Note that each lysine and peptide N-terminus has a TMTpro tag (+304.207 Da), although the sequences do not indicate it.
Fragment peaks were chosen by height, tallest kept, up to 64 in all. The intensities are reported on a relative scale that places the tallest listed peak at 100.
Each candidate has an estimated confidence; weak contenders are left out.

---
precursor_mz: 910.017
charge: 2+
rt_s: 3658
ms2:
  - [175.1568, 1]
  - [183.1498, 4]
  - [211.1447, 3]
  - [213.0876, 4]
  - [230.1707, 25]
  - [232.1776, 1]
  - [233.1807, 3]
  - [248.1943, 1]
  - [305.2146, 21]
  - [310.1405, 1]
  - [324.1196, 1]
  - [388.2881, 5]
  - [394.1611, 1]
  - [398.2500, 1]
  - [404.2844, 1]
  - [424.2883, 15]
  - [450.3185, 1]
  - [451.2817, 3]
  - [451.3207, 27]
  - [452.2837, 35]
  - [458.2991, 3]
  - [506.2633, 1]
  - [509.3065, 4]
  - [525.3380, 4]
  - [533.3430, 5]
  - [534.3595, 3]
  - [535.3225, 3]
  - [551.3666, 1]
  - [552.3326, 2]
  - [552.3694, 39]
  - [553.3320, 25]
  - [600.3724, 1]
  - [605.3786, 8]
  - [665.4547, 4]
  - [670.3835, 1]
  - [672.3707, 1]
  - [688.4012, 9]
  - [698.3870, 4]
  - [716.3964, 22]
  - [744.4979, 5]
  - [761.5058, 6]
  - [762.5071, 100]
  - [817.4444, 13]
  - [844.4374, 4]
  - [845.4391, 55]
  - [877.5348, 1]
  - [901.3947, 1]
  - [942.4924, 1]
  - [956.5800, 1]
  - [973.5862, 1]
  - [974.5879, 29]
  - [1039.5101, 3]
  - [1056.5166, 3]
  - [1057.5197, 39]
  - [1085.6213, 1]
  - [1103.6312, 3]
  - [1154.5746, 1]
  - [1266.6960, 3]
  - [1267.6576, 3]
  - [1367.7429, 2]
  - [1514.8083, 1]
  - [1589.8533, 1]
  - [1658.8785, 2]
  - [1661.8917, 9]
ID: FTYEPDPITK (confidence 99%)
PTMs: only the fixed ones
Matched intensity: 83%
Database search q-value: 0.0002
From protein: Signal transducer and activator of transcription 1 (Stat1, P42225)
Location: 287-296
Taxon: Mus musculus
Measured neutral mass: 1818.019 Da
Residues the ladder does not order: none
Labelled peaks: 183.1498 int PI-CO | 211.1447 int PI | 213.0876 int PD | 305.2146 intact tag | 310.1405 int PDP | 394.1611 int TYE | 424.2883 a1 | 451.3207 y1 | 452.2837 b1 | 525.3380 a2 | 534.3595 y2-H2O | 535.3225 b2-H2O | 552.3694 y2 | 553.3320 b2 | 665.4547 y3 | 688.4012 a3 | 698.3870 b3-H2O | 716.3964 b3 | 744.4979 y4-H2O | 762.5071 y4 | 817.4444 a4 | 845.4391 b4 | 877.5348 y5 | 942.4924 b5 | 956.5800 y6-H2O | 974.5879 y6 | 1039.5101 b6-H2O | 1057.5197 b6 | 1085.6213 y7-H2O | 1103.6312 y7 | 1154.5746 b7 | 1266.6960 y8 | 1267.6576 b8 | 1367.7429 y9

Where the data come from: This one is from Mus musculus. Digestion protease: trypsin. Fragmentation was carried out by HCD, with Q Exactive HF as the instrument.